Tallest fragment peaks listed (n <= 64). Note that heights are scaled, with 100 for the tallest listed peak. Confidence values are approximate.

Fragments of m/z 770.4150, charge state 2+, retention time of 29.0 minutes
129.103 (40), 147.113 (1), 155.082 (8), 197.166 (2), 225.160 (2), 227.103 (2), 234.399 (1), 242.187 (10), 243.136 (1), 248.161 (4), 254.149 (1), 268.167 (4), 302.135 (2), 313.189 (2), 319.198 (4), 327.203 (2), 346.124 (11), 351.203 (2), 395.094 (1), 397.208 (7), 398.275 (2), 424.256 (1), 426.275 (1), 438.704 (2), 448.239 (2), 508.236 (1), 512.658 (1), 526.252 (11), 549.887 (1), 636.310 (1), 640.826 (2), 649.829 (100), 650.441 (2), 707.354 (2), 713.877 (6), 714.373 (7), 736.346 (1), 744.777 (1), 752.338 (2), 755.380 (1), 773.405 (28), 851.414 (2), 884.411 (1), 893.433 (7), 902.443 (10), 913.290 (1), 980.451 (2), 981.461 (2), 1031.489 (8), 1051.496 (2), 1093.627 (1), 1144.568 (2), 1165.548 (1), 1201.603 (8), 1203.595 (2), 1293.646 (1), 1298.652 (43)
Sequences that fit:
1. LKPGLEQ[+0.9840]PEVEATK, probability 99%
Modifications: deamidation on Q7; Molecular formula: C68H114N16O24; Calculated mass: 1538.8192 Da; Precursor error: -2.4 ppm; Bonds covered: 11 of 13; Protein's organism: Homo sapiens; Precursor neutral mass: 1538.815 Da
Explained peaks: y(12)^2+ = 649.829, y(12) = 1298.652, y(1)-H2O = 129.103, y(7) = 773.405, PGLEQ[+0.9840] internal = 526.252, b(2) = 242.187, y(8) = 902.443, y(9) = 1031.489, y(11) = 1201.603, PG internal = 155.082, y(13)^2+ 13C = 714.373, PGLE internal = 397.208, y(13)^2+ = 713.877, y(3) = 319.198, y(2) = 248.161, PGL internal = 268.167, y(10) = 1144.568, y(12)-H2O^2+ = 640.826, EAT internal = 302.135, y(4) = 448.239, Q[+0.9840]P internal = 227.103, b(2)-NH3 = 225.160, y(1) = 147.113, LE internal = 243.136

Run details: The sample was sourced from Homo sapiens. The technique used to fragment the peptides was HCD.